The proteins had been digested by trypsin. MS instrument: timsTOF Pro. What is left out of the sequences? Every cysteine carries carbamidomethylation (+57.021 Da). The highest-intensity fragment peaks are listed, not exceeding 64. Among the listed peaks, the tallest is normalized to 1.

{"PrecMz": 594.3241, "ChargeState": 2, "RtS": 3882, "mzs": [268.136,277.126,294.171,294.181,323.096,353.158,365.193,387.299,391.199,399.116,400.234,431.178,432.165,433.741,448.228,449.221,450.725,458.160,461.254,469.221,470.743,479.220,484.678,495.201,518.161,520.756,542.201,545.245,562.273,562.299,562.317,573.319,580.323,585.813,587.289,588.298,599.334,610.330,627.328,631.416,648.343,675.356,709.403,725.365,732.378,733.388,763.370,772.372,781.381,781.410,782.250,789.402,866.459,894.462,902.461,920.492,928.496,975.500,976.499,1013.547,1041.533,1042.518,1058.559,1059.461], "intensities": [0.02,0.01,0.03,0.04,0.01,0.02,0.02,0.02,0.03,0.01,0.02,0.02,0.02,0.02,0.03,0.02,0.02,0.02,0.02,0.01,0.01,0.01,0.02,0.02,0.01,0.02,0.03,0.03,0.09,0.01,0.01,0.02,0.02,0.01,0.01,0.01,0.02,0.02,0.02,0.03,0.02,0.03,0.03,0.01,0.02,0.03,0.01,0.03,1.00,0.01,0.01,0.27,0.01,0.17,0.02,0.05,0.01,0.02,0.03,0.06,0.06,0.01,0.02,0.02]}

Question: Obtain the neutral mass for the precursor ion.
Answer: Multiplying (m/z − 1.00728) by 2 gives a neutral mass of 1186.634 Da.

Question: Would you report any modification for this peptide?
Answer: Yes, as follows: cyclisation to pyroglutamate on the N-terminus.

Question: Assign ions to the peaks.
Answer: 294.181 y(2), 920.492 y(8), 268.136 b(2), 365.193 b(3), 781.381 b(7), 391.199 b(7)^2, 894.462 b(8), 1041.533 b(9), 448.228 b(4)-18, 449.221 b(4)-17, 562.299 b(5)-17, 648.343 b(6)-18, 763.370 b(7)-18, 585.813 prec-17^2

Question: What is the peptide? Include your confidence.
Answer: (-17.03)-QRPTLSDIFK (99%)

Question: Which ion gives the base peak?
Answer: The signal at m/z 781.381 corresponds to b(7), namely the first 7 residues (QRPTLSD), charge 1+.

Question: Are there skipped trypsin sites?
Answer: Missed cleavages: none.

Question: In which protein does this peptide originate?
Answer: C3/C5 convertase (LOC113038496, A0A6P6IVN0, Carassius auratus), residues 316 to 325.

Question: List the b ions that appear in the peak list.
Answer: b2, b3, b7, b8 and b9.